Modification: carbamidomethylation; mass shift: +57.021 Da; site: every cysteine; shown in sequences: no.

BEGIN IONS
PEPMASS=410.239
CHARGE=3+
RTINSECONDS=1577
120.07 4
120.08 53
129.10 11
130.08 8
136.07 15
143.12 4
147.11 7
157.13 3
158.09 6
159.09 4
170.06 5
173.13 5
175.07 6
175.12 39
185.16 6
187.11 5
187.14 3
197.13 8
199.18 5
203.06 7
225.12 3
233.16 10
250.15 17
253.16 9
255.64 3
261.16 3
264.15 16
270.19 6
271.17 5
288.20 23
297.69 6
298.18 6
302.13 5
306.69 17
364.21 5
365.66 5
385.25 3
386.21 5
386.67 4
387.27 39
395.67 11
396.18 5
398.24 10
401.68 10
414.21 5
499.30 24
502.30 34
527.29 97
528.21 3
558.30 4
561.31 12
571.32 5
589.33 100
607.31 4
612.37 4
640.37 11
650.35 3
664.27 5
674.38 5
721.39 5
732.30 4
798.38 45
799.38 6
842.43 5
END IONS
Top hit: IRQEISDVIR
Match probability: 99%
Modified residues: none | Elemental formula: C52H93N17O17 | Explained intensity: 57% | Backbone bonds with an ion: 9 of 9 | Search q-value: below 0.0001 | Observed mass: 1227.695 Da
Explained peaks: 589.33 (y5), 527.29 (b4), 175.12 (y1), 387.27 (y3), 502.30 (y4), 499.30 (a4), 288.20 (y2), 264.15 (b4++), 640.37 (b5), 398.24 (b3), 253.16 (b2-NH3), 203.06 (SD internal), 158.09 (y1-NH3), 270.19 (b2), 175.07 (SD-CO internal), 302.13 (SDV internal), 414.21 (RQE internal), 271.17 (y2-NH3), 571.32 (y5-H2O), 842.43 (b7), 364.21 (b6++), 558.30 (y9++), 255.64 (b4-NH3++)

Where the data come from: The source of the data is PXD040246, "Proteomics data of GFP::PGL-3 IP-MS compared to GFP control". The sample was prepared from Caenorhabditis elegans. Recorded for this sample: material: embryos; treatment: heat stress (26 °C); extract: GFP-Trap immunoprecipitation. Digestion of the proteins employed trypsin. Peptides were fragmented with HCD and the spectra were recorded on Orbitrap Exploris 480.